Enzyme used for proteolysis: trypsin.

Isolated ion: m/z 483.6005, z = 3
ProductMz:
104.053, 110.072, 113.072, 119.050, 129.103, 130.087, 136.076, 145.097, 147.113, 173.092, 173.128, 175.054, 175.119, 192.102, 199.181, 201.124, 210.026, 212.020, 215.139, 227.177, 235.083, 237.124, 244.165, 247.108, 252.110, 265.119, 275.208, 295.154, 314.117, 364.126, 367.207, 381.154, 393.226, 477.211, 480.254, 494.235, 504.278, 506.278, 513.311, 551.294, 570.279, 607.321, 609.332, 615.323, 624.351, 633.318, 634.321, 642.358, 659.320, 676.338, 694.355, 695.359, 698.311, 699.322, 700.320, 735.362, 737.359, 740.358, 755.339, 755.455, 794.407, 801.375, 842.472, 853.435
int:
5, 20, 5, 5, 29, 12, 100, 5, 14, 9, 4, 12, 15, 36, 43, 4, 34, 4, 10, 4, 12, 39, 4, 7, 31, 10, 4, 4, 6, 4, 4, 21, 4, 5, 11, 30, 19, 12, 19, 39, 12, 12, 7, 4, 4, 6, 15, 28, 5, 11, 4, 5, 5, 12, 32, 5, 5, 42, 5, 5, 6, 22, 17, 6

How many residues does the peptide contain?
Number of residues: 12.

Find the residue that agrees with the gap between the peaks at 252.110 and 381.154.
The gap equals 129.044 and corresponds to glutamate (E), which has a residue mass of 129.043.

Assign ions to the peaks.
147.113 y_1 +K, 275.208 y_2 +K, 513.311 y_4 +TH, 642.358 y_5 +E, 842.472 y_7 +SL, 252.110 b_2 +NH, 381.154 b_3 +E, 494.235 b_4 +I, 607.321 b_5 +L, 694.355 b_6 +S, 129.103 y_1-H2O, 130.087 y_1-NH3, 624.351 y_5-H2O, 235.083 b_2-NH3, 364.126 b_3-NH3, 477.211 b_4-NH3, 295.154 b_5-H2O²⁺, 676.338 b_6-H2O, 367.207 int(THK), 110.072 imm. H

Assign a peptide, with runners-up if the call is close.
- NHEILSLETHKK (prob. 99%)

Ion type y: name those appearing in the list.
y1, y2, y4, y5 and y7.

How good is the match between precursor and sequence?
Theory gives m/z 483.6001; the error is then +0.9 ppm.

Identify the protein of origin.
Bifunctional diaminohydroxyphosphoribosylaminopyrimidine deaminase/5-amino-6-(5-phosphoribosylamino)uracil reductase (B0X41_01965, A0AB36KFF7, Helicobacter pylori), residues 36 to 47; it is shared, with other genes numbering 27.

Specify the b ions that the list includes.
b2, b3, b4, b5 and b6.